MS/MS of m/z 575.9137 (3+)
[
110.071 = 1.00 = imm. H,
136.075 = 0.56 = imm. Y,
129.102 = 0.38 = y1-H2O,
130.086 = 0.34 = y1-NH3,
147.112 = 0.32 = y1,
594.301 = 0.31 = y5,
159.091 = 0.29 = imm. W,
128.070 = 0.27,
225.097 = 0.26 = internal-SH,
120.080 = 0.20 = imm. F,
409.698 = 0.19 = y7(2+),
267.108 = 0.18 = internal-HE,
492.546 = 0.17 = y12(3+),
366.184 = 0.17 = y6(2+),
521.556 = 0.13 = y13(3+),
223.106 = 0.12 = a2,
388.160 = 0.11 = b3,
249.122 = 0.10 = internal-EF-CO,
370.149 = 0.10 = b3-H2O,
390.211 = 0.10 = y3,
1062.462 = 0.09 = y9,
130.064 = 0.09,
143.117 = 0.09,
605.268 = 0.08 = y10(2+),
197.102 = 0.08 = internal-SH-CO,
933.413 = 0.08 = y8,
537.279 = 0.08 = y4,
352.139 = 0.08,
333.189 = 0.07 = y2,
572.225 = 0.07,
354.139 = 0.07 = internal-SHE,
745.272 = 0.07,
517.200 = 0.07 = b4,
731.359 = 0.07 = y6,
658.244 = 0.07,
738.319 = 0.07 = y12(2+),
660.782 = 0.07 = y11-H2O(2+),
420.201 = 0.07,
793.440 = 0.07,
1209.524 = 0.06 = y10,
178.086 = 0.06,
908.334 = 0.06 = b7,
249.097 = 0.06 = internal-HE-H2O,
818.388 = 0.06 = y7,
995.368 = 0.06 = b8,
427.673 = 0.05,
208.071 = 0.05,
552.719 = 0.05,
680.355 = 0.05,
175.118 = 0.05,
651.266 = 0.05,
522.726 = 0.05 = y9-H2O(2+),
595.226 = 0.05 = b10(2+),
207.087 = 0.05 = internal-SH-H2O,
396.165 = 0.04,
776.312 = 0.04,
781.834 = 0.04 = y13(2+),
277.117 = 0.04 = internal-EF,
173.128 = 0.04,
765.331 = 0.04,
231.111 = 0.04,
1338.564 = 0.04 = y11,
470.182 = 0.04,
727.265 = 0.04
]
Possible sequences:
  YSHEFEDSHGFGWK | 0.99
Mods: none
Monoisotopic mass: 1724.7219 Da
Precursor error: -1.5 ppm
Order not fixed by the main ion series: none

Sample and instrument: The sample: organism: Arabidopsis thaliana; strain: Col-0; material: purified chloroplasts from rosette leaves; time: about 9 weeks after sowing; medium: potting mix, short day (10 h light); extract: PreOmics iST lysis, S-trap tryptic digest. The enzyme used for digestion was trypsin. Fragment spectra were generated by HCD and measured on Q Exactive HF.